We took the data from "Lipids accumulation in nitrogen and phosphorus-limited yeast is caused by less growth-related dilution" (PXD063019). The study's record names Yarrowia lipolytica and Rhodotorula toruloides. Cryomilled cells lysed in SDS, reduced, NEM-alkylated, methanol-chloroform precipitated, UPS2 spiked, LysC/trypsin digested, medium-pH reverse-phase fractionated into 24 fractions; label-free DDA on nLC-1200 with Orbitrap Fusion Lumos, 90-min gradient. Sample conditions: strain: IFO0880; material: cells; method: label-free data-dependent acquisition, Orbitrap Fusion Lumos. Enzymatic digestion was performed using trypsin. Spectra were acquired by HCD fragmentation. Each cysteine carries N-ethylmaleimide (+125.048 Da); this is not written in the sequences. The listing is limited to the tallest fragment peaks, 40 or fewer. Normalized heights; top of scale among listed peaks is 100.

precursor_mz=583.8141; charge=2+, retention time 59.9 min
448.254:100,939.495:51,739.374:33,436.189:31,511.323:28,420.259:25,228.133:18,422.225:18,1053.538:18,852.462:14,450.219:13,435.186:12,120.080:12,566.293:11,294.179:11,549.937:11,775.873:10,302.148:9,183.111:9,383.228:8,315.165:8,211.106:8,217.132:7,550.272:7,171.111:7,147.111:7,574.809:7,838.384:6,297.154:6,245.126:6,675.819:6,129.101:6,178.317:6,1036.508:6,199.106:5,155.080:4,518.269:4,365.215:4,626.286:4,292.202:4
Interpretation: LNSLCPGPLK (0.99)
Molecular formula: C52H87N13O15S | Bonds covered: 6 of 9 | Measured neutral mass: 1165.614 Da | Residues the ladder does not order: P6-L9
Labelled peaks: 129.101 = y1-H2O, 147.111 = y1, 211.106 = b2-NH3, 228.133 = b2, 297.154 = b3-H2O, 315.165 = b3, 365.215 = int. PGPL, 511.323 = y5, 518.269 = y9-H2O^2, 574.809 = prec-H2O^2, 739.374 = y6, 852.462 = y7, 939.495 = y8, 1036.508 = y9-NH3, 1053.538 = y9